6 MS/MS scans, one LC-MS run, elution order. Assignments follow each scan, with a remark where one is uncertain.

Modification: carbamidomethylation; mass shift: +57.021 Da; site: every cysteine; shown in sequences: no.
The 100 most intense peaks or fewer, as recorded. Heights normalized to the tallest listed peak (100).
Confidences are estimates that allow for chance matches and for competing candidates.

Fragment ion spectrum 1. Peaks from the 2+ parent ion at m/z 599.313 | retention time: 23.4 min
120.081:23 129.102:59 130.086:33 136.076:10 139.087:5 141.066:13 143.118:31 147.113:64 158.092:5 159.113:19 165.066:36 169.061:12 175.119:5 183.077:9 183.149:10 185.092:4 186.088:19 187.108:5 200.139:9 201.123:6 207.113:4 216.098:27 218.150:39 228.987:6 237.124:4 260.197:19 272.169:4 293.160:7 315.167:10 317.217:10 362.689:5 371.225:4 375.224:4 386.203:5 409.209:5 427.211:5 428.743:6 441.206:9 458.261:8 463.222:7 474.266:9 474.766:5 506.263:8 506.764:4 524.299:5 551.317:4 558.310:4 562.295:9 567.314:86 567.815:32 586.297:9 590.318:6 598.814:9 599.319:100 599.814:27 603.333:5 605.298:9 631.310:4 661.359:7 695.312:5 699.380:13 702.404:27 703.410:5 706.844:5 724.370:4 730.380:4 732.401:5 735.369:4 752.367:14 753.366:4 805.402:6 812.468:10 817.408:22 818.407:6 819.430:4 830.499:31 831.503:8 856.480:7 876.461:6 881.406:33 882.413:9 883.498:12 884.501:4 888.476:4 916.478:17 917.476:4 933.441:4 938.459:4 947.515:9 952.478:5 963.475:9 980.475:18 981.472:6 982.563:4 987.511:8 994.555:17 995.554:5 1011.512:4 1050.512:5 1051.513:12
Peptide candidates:
- SVK(me)EM(ox)FEVAK | likely
- SVKE(me)M(ox)FEVAK | long shot
The doubt is over which residue is modified.
Precursor neutral mass: 1196.611 Da
Assignments for the leading candidate: 120.08 [imm(F)], 129.10 [y1-H2O], 130.09 [y1-NH3], 147.11 [y1], 159.11 [a2], 187.11 [b2], 200.14 [y2-H2O], 201.12 [y2-NH3], 218.15 [y2], 317.22 [y3], 441.21 [b7(2+)], 458.26 [b4], 474.27 [y8-CH4SO(2+)], 474.77 [y8-CH4SO(2+)+i], 506.26 [y8(2+)], 506.76 [y8(2+)+i], 567.31 [parent-CH4SO(2+)], 567.82 [parent-CH4SO(2+)+i], 605.30 [b5], 724.37 [a6], 752.37 [b6], 753.37 [b6+i], 817.41 [b7-CH4SO], 818.41 [b7-CH4SO+i], 881.41 [b7], 882.41 [b7+i], 916.48 [b8-CH4SO], 917.48 [b8-CH4SO+i], 947.52 [y8-CH4SO], 952.48 [a8], 980.48 [b8], 981.47 [b8+i], 987.51 [b9-CH4SO], 1011.51 [y8], 1051.51 [b9]

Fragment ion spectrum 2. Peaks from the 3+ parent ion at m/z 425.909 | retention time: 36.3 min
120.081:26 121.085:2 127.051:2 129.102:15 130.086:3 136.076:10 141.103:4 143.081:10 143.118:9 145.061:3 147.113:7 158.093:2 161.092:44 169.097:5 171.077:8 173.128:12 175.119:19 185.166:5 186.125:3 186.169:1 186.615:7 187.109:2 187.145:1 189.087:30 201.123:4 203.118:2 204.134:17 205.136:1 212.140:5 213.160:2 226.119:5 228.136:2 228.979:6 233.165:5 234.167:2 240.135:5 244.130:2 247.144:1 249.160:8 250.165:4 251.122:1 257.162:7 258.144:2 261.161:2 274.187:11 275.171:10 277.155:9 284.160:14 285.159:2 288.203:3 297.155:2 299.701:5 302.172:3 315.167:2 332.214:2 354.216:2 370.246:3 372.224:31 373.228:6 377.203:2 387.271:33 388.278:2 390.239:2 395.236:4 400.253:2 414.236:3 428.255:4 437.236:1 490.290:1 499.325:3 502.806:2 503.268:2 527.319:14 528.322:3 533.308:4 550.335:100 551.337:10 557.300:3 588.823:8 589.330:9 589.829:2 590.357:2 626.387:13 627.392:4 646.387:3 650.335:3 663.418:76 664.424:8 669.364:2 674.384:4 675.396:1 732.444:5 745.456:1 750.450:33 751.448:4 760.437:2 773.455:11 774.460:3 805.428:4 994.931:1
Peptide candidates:
- VGDK(me)IVFMPAGK | likely
- VGD(me)KIVFMPAGK | long shot
The doubt is over which residue is modified.
Precursor neutral mass: 1274.705 Da
Assignments for the leading candidate: 120.08 [imm(F)], 121.09 [imm(F)+i], 129.10 [a2], 130.09 [y1-NH3], 147.11 [y1], 186.13 [y2-H2O], 186.62 [y4(2+)], 187.11 [y2-NH3], 204.13 [y2], 205.14 [y2+i], 226.12 [int(PAG)], 244.13 [a3], 257.16 [y3-H2O], 258.14 [y3-NH3], 275.17 [y3], 315.17 [int(GDK(me))], 354.22 [y4-H2O], 372.22 [y4], 373.23 [y4+i], 414.24 [b4], 499.33 [a5], 502.81 [y9(2+)], 503.27 [y5], 527.32 [b5], 528.32 [b5+i], 588.82 [y11(2+)], 589.33 [y11(2+)+i], 589.83 [y11(2+)+2i], 626.39 [b6], 627.39 [b6+i], 650.34 [y6], 745.46 [a7], 773.46 [b7], 774.46 [b7+i]

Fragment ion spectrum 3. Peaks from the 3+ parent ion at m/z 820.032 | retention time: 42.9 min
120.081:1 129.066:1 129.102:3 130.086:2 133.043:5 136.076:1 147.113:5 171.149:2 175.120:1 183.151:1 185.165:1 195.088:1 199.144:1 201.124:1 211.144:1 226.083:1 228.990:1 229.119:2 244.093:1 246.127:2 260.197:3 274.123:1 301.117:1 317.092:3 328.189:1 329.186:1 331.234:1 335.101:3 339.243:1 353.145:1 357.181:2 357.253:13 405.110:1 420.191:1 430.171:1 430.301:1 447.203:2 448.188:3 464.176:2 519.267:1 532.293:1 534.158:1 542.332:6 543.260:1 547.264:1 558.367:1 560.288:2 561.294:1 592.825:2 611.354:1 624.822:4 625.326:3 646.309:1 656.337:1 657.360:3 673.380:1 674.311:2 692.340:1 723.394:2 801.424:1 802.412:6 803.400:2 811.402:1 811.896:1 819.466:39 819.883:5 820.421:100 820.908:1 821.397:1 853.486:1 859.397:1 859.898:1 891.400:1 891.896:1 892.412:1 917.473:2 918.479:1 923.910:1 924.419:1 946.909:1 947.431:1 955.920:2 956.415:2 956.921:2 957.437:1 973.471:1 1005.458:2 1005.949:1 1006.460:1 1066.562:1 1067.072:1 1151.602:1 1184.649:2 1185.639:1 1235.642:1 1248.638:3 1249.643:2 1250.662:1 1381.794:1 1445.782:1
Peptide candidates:
- SSCLVECDEEPPHPM(ox)NIDAIK at M+1 | very likely
Backbone bonds with an ion: 11 of 20 | Precursor neutral mass: 2457.074 Da (M+1 peak)
Assignments: 129.10 [y1-H2O], 130.09 [y1-NH3], 133.04 [imm(C(cam))], 147.11 [y1], 260.20 [y2], 317.09 [b3-H2O], 328.19 [y6-H2O(2+)], 331.23 [y3], 335.10 [b3], 405.11 [int(ECD)], 420.19 [a4], 430.17 [b4-H2O], 448.19 [b4], 519.27 [y9-NH3(2+)], 547.26 [b5], 592.83 [y11-CH4SO(2+)], 624.82 [y11(2+)], 625.33 [y11(2+)+i], 673.38 [y6], 802.41 [y7-H2O], 803.40 [y7-NH3], 859.40 [y15-CH4SO(2+)], 859.90 [y15-CH4SO(2+)+i], 891.40 [y15(2+)], 891.90 [y15(2+)+i], 917.47 [y8], 918.48 [y8+i], 946.91 [y16-H2O(2+)], 955.92 [y16(2+)], 956.42 [y16(2+)+i], 956.92 [y16(2+)+2i], 1005.46 [y17(2+)], 1151.60 [y10], 1184.65 [y11-CH4SO], 1248.64 [y11], 1249.64 [y11+i]

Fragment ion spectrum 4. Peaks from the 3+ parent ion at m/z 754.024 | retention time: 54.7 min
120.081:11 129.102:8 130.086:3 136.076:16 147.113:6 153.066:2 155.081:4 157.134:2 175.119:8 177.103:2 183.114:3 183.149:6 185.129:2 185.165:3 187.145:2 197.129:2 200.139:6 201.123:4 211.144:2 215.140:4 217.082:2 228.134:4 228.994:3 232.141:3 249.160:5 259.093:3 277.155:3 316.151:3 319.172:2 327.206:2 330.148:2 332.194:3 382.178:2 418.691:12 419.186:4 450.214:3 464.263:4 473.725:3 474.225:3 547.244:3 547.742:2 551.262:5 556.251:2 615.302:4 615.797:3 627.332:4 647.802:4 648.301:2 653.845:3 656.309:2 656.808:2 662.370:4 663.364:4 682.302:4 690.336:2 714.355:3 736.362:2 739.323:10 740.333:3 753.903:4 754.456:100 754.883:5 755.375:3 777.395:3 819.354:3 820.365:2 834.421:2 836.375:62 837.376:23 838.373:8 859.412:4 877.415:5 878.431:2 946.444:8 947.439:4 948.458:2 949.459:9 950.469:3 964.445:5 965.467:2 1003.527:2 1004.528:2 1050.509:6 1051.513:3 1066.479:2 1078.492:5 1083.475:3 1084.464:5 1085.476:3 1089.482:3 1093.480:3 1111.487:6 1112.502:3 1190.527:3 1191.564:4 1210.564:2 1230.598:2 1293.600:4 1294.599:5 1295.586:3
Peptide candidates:
- N(deam)LIHYSYSMVTLPGMTMSGR at M+1 | likely
- NLIHYSYSMVTLPGMTMSGR at M+2 | long shot
Either deamidation, or the instrument picked a heavier isotope.
Precursor neutral mass: 2259.050 Da (M+1 peak)
Assignments for the leading candidate: 136.08 [imm(Y)], 175.12 [y1], 201.12 [a2], 232.14 [y2], 319.17 [y3], 418.69 [y8(2+)], 450.21 [y4], 551.26 [y5], 682.30 [y6], 739.32 [y7], 740.33 [y7+i], 819.35 [y8-NH3], 836.38 [y8], 837.38 [y8+i], 838.37 [y8+2i], 949.46 [y9], 950.47 [y9+i], 1050.51 [y10], 1051.51 [y10+i]

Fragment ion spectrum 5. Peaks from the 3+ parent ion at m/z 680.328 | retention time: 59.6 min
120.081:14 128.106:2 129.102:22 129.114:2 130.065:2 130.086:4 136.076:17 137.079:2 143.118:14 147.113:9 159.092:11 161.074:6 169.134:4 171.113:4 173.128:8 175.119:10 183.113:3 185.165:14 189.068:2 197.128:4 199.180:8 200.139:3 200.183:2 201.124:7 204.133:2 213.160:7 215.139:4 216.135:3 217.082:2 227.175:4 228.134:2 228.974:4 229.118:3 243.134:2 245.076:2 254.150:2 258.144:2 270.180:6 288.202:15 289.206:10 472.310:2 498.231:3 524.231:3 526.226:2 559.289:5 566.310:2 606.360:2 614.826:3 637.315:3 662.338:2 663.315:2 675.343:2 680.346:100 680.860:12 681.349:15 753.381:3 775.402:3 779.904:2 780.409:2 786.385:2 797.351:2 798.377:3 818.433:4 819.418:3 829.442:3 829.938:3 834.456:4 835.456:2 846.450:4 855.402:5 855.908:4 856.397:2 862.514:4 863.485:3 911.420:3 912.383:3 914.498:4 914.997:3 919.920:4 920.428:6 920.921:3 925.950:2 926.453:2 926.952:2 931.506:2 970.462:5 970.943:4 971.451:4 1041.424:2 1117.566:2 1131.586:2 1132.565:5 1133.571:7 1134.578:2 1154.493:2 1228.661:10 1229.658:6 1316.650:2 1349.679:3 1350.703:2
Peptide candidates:
- VTENGEK(me)LLEDCLSMMR | likely
- VTENGE(me)KLLEDCLSMMR | long shot
The doubt is over which residue is modified.
Precursor neutral mass: 2037.962 Da
Assignments for the leading candidate: 129.11 [imm(R)], 173.13 [a2], 175.12 [y1], 183.11 [b2-H2O], 201.12 [b2], 524.23 [y4], 637.32 [y5], 797.35 [y6], 798.38 [y13(2+)], 855.40 [y14(2+)], 855.91 [y14(2+)+i], 911.42 [y15-NH3(2+)], 912.38 [y7], 919.92 [y15(2+)], 920.43 [y15(2+)+i], 970.46 [y16(2+)], 1041.42 [y8], 1154.49 [y9]

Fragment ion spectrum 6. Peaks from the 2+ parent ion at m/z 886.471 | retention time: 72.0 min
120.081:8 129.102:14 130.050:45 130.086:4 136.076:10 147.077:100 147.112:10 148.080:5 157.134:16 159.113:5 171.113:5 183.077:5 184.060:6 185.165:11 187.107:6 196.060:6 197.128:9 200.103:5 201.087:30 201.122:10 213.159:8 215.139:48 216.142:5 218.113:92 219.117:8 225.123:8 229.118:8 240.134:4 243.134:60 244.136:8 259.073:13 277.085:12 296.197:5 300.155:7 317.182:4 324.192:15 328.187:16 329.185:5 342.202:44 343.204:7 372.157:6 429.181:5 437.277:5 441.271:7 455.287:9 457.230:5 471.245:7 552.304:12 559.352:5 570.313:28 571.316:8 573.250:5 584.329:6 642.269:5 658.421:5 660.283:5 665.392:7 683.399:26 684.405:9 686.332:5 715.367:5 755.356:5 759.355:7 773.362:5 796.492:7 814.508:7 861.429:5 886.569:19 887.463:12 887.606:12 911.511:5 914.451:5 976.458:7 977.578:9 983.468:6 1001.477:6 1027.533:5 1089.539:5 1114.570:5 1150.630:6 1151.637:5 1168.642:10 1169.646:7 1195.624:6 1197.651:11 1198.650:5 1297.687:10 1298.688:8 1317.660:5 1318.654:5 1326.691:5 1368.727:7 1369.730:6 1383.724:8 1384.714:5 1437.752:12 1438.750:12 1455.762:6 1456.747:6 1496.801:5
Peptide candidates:
- IIDEVLNEEK(me)EAVEK | toss-up
- IIDEVLNE(me)EKEAVEK | long shot
- IIDEVLNEE(me)KEAVEK | long shot
- IIDEVLNEEKE(me)AVEK | long shot
The doubt is over which residue is modified.
Precursor neutral mass: 1770.927 Da
Assignments for the leading candidate: 129.10 [y1-H2O], 130.09 [y1-NH3], 147.11 [y1], 324.19 [b3-H2O], 342.20 [b3], 343.20 [b3+i], 471.25 [b4], 552.30 [b5-H2O], 570.31 [b5], 571.32 [b5+i], 665.39 [b6-H2O], 683.40 [b6], 684.41 [b6+i], 1089.54 [y9], 1169.65 [a10], 1197.65 [b10], 1198.65 [b10+i], 1298.69 [a11], 1326.69 [b11], 1496.80 [b13]

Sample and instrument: Experimental condition: organism: Metallosphaera javensis and Candidatus Micrarchaeota ARM-1; material: whole cells; treatment: co-culture with symbiont ARM-1. Digestion: trypsin. Fragmentation by HCD; spectra measured on Orbitrap Exploris 480.